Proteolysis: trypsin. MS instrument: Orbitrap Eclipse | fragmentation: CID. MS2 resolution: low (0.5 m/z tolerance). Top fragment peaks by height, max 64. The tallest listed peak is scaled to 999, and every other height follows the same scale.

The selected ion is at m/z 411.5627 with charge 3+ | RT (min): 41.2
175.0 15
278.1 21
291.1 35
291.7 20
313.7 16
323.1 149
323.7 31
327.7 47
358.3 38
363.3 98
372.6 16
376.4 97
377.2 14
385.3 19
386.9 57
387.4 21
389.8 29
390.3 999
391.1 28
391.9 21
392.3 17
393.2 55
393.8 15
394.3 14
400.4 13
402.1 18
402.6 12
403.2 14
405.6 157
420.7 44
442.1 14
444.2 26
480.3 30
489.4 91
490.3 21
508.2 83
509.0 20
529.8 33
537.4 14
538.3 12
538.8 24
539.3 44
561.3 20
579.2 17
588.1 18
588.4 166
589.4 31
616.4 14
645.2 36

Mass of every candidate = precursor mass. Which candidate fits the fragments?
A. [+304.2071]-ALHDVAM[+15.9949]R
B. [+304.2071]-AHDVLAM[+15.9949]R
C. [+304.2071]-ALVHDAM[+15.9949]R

The answer is [+304.2071]-ALVHDAM[+15.9949]R, option C. Matched b and y ion counts: 8 for A, 5 for B and 12 for C.

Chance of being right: 0.99
Marked peaks: y5 2+ 323.1 | b4 2+ 363.3 | b1 376.4 | b1 iso1 377.2 | y3 393.2 | precursor-H2O 3+ 405.6 | b2 489.4 | b2 iso1 490.3 | y4 508.2 | y4 iso1 509.0 | b7 2+ 529.8 | b3 588.4 | b3 iso1 589.4 | y5 645.2